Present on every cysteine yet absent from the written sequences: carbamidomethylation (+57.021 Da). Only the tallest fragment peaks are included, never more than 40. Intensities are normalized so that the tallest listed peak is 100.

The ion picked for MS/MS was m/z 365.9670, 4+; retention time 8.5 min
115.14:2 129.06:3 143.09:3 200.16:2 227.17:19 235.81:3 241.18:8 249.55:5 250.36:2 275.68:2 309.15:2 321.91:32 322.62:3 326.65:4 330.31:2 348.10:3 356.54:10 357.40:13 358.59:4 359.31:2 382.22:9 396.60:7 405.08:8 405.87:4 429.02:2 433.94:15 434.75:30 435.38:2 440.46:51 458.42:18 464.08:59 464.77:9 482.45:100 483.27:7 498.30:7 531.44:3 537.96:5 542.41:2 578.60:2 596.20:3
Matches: {"AAKVQPGQQHLKR": "98%"}
Modified residues: none
Calculated mass: 1459.8372 Da
Error: +1.2 ppm
Intensity explained: 58%
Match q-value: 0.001
Protein: 1-pyrroline-5-carboxylate dehydrogenase 2 (putC, P94391)
Position in protein: 270-282
Taxon: Bacillus subtilis
Identified fragments: {"115.14": "a2", "143.09": "b2", "321.91": "y8^3", "326.65": "b7^2", "433.94": "y7^2", "440.46": "y11^3", "464.08": "y12^3", "482.45": "y8^2", "498.30": "b5"}

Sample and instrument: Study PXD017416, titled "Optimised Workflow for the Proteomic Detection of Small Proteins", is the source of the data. Species of origin: Bacillus subtilis subsp. subtilis str. 168. The sample: strain: 168 trp+; material: cells (intracellular proteins); extract: Arg-C digest; method: LTQ Orbitrap Elite, CID. Peptide fragmentation: CID. Expect fragment mass errors of up to 0.5 m/z.